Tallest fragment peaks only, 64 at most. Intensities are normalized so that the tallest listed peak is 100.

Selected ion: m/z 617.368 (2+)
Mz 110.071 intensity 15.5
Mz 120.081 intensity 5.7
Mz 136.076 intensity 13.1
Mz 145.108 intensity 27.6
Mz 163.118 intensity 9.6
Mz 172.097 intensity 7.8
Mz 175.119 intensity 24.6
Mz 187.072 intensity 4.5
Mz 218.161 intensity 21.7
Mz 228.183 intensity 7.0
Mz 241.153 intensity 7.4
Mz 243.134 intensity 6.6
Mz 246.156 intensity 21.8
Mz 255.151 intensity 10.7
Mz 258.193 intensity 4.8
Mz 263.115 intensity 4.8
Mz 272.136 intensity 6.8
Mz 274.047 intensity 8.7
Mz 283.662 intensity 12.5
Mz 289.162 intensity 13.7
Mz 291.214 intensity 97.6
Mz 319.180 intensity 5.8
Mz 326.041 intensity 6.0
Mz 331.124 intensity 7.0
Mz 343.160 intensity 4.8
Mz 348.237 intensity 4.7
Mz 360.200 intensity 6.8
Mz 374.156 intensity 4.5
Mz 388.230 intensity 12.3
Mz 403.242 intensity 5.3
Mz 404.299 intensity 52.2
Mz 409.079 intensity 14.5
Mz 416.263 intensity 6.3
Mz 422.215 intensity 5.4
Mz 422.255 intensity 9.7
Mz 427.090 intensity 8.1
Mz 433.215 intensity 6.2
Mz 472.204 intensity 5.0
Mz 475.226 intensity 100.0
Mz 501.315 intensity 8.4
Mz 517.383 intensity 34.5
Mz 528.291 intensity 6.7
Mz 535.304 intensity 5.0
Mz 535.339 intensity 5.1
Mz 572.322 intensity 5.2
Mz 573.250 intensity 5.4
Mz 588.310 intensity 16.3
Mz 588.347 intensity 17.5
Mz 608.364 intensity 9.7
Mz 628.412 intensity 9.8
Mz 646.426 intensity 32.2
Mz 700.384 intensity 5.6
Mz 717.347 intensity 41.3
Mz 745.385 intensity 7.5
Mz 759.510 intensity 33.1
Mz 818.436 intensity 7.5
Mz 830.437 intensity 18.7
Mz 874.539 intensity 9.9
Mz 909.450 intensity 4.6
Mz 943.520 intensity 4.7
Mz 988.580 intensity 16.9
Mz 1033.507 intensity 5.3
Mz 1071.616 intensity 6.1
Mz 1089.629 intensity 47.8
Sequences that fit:
1. [iTRAQ4plex]-TNDIELLK[iTRAQ4plex] 98%
Elemental formula: C49[13C]6H96N12[15N]2O17
Assigned peaks:
y1	291.214
y2	404.299
y3	517.383
y4	646.426
y5	759.510
y6	874.539
y7	988.580
b1	246.156
b2	360.200
b3	475.226
b4	588.310
b5	717.347
b6	830.437
b7	943.520
y4-H2O	628.412
a1	218.161
precursor-H2O++	608.364
internal IE	243.134
internal NDI	343.160
internal NDIE	472.204
cleaved tag	145.108

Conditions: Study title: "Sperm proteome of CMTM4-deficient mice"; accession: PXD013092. The sample under study is from Mus musculus. Experimental condition: material: sperm; itraq mix: Cmtm4 knockout and wild type. Enzymatic digestion was performed using trypsin. Acquisition instrument: Q Exactive.